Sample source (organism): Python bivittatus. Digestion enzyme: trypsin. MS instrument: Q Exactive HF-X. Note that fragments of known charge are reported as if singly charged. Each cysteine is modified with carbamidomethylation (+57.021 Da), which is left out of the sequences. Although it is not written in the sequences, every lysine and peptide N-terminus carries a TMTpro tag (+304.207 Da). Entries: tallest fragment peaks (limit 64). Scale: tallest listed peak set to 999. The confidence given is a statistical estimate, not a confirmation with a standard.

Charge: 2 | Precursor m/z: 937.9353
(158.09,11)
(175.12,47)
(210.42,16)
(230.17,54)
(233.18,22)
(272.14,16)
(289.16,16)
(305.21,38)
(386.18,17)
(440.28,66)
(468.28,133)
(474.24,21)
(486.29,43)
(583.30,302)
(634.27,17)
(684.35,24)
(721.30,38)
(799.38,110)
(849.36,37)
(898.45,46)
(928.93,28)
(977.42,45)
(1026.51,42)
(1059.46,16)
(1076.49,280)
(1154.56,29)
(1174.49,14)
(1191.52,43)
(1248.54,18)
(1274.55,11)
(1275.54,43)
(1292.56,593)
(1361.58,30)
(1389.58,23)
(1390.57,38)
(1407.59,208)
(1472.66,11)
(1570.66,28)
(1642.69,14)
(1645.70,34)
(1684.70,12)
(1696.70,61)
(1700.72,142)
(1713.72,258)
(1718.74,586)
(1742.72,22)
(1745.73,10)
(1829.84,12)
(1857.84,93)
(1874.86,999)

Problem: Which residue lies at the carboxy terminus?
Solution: It is arginine (R).

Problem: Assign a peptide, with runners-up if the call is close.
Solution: YN[+0.9840]TDVQQSCANNR
Probability correct: 0.99

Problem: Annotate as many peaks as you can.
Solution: 175.12 [y1]; 289.16 [y2]; 474.24 [y4]; 634.27 [y5]; 721.30 [y6]; 849.36 [y7]; 977.42 [y8]; 1076.49 [y9]; 1191.52 [y10]; 1292.56 [y11]; 1407.59 [y12]; 468.28 [b1]; 583.30 [b2]; 684.35 [b3]; 799.38 [b4]; 898.45 [b5]; 1026.51 [b6]; 1154.56 [b7]; 1472.66 [b10]; 158.09 [y1-17]; 272.14 [y2-17]; 386.18 [y3-17]; 1059.46 [y9-17]; 1174.49 [y10-17]; 1274.55 [y11-18]; 1275.54 [y11-17]; 1389.58 [y12-18]; 1390.57 [y12-17]; 440.28 [a1]; 928.93 [precursor-18^2]; 1874.86 [precursor]; 305.21 [intact tag]

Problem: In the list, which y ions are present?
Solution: y1, y2, y4, y5, y6, y7, y8, y9, y10, y11 and y12.

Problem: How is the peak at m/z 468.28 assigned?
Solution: m/z 468.28 is b1: the first residue (Y), charge 1+.

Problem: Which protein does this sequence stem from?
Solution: Nidogen-1 (NID1, A0A9F2R418), residues 388 to 400.